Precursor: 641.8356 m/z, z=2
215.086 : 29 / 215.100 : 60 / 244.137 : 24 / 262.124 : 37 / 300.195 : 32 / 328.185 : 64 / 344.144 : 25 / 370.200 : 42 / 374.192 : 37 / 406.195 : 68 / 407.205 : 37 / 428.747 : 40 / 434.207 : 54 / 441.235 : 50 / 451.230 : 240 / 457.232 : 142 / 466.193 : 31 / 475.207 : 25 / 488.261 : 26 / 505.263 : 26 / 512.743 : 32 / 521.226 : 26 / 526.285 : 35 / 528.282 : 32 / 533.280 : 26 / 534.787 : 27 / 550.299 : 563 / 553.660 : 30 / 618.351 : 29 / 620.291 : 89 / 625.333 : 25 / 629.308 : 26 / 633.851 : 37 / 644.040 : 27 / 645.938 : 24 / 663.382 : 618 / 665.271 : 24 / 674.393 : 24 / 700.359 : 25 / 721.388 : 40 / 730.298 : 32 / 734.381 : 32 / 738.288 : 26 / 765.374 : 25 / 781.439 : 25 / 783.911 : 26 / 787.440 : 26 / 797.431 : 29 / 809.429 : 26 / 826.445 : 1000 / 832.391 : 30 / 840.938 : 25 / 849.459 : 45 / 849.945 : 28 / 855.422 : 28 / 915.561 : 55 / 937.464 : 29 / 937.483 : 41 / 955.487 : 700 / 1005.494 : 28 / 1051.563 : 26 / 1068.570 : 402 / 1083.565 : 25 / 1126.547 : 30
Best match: DVLEYIVFER
Est. probability: 0.99
Not ruled out: none close
Formula: C60H91N13O18; Precursor mass error: -3.0 ppm; Share of listed intensity explained: 74%; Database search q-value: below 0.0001; Measured neutral mass: 1281.657 Da; Residues whose order the peaks leave open: D1-V2, F8-R10
Fragment matches:
451.230 y3+ +FER
550.299 y4+ +V
663.382 y5+ +I
826.445 y6+ +Y
955.487 y7+ +E
1068.570 y8+ +L
534.787 y8++
215.100 b2+ +DV
328.185 b3+ +L
457.232 b4+ +E
620.291 b5+ +Y
434.207 y3-NH3+
937.483 y7-H2O+
300.195 a3+
406.195 int LEY
505.263 int VLEY

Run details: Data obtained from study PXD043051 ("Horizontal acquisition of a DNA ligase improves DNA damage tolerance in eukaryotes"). This one is from Adineta vaga. Sample details: material: whole animal soluble protein extract. Cleaved with trypsin. Instrument of acquisition: timsTOF Pro.